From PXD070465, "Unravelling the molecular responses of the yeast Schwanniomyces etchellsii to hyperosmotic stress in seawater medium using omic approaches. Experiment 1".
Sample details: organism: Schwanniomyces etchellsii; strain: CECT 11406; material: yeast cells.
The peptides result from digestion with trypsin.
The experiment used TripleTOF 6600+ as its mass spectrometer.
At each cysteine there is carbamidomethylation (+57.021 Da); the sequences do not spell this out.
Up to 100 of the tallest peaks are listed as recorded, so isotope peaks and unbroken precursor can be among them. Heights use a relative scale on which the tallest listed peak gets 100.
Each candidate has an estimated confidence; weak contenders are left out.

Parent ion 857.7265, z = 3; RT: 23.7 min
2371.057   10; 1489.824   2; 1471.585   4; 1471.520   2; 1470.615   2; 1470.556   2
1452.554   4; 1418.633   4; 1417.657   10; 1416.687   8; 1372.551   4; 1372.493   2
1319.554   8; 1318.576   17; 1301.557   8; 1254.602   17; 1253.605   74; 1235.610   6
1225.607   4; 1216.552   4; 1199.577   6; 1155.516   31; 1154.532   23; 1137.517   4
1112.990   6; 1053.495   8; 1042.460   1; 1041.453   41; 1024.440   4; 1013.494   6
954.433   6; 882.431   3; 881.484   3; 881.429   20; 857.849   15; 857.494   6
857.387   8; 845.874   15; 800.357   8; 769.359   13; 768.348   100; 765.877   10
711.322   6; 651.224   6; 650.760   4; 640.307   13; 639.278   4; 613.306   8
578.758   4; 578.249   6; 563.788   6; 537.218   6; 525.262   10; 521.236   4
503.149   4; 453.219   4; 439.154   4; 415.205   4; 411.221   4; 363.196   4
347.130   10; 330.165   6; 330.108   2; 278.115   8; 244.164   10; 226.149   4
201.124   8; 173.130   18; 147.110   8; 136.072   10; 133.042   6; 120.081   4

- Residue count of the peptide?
  Its length is 23 residues.

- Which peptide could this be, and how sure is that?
  #1 SIEDSVAHSDIVYNCIGADYNTK [99%]

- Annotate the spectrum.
  imm C(cam)	133.042
y1	147.110
a2	173.130
b2	201.124
internal-YN	278.115
b3	330.165
b10^2	521.236
y4	525.262
internal-VYNC	537.218
y10^2	578.249
y5	640.307
y6	711.322
y13^2	765.877
y7	768.348
y7 isotope	769.359
b15^2	845.874
y8	881.429
y8 isotope	882.431
y9-NH3	1024.440
b10	1041.453
b10 isotope	1042.460
y20-NH3^2	1112.990
y10-H2O	1137.517
b11	1154.532
y10	1155.516
a12	1225.607
b12-H2O	1235.610
b12	1253.605
b12 isotope	1254.602
y11-NH3	1301.557
y11	1318.576
b13	1416.687
y12	1417.657
y21	2371.057

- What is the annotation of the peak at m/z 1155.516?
  That's y10 at m/z 1155.516, in other words the last 10 residues (NCIGADYNTK), charge 1+.